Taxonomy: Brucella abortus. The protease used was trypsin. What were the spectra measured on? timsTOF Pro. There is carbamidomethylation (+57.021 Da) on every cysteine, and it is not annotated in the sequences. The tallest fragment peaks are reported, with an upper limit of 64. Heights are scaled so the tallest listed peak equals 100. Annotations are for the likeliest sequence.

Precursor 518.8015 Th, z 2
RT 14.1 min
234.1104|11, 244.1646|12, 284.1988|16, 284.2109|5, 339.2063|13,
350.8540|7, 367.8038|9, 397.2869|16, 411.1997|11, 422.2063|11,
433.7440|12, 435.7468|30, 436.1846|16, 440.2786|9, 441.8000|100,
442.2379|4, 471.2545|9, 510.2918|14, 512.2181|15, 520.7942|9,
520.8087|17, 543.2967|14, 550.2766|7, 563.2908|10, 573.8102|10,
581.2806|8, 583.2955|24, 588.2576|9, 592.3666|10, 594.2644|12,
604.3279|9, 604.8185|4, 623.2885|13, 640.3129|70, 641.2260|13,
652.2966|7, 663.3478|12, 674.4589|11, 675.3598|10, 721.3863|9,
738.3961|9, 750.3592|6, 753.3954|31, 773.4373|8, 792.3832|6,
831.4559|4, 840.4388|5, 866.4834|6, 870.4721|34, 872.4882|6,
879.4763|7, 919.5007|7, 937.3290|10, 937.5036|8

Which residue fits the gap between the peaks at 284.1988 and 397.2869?
The interval measures 113.0881 and matches leucine or isoleucine (L/I), residue mass 113.0841.

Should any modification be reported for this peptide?
No, nothing to report.

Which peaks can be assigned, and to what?
  583.2955 y6
  640.3129 y7 +G
  753.3954 y8 +I
  866.4834 y9 +L
  433.7440 y9^2
  937.5036 y10 +A
  284.1988 b3 +VAL
  397.2869 b4 +I
  623.2885 y7-NH3
  872.4882 b10-H2O
  510.2918 precursor-NH3^2

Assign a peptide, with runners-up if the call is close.
VALIGHNGAGK (confidence 0.99)